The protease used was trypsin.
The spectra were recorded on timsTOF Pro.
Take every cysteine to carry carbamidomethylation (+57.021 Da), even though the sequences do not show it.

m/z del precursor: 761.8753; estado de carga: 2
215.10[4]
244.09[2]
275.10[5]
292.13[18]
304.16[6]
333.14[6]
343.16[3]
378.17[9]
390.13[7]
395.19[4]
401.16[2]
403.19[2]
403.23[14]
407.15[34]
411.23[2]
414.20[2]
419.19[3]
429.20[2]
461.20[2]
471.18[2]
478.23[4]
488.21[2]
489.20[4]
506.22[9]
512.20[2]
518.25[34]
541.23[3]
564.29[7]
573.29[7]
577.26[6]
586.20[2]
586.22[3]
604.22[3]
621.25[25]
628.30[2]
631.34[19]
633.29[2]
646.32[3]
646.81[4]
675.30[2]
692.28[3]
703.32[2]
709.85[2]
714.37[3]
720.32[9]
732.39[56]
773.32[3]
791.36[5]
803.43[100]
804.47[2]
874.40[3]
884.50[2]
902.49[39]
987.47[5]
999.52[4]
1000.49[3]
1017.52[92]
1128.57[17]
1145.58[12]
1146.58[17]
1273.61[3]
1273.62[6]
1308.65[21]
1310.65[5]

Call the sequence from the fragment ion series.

The precursor is at m/z 761.8753, its charge is 2+, and its neutral mass is 1521.736 Da.

y ladder, starting at 19.018 for water plus a proton, read from the C-terminus:
y2 304.16: +285.14 = a gap (could be E + R, or V + W, in either order)
y3 403.23: +99.07 = V
y4 518.25: +115.02 = D
y5 631.34: +113.09 = L/I
y6 732.39: +101.05 = T
y7 803.43: +71.04 = A
y8 902.49: +99.06 = V
y9 1017.52: +115.03 = D
y10 1145.58: +128.06 = Q
y11 1308.65: +163.07 = Y
Gap from the last y ion to MH+: 214.09 = a gap (could be D + V, in either order)

b ions read from the N-terminal end; the starting point is a proton (1.007):
b2 215.10: +214.09 = a gap (could be D + V, in either order)
b3 378.17: +163.07 = Y
b4 506.22: +128.05 = Q
b5 621.25: +115.03 = D
b6 720.32: +99.07 = V
b7 791.36: +71.04 = A

From these steps alone: <214.09>YQDVATLDV<285.14>. Leu and Ile weigh the same, so both are written L.

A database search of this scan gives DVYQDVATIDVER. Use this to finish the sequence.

214.09: DV, 214.095 by calculation
285.14: ER, 285.144 by calculation
The whole peptide comes to 1521.731 Da, against 1521.736 measured.

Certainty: 0.99
Fragment ions: b2 215.10; int QD 244.09; int YQ 292.13; y2 304.16; int QDV 343.16; b3 378.17; y3 403.23; int YQD 407.15; int QDVA 414.20; a4 478.23; b4-H2O 488.21; b4-NH3 489.20; b4 506.22; y4 518.25; y10-H2O++ 564.29; y10++ 573.29; b5-NH3 604.22; b5 621.25; y5 631.34; y11-NH3++ 646.32; y11-NH3++ M+1 646.81; y6-H2O 714.37; b6 720.32; y6 732.39; b7 791.36; y7 803.43; b8-H2O 874.40; y8-H2O 884.50; y8 902.49; b9-H2O 987.47; y9-H2O 999.52; y9-NH3 1000.49; y9 1017.52; y10-NH3 1128.57; y10 1145.58; y10 M+1 1146.58; y11 1308.65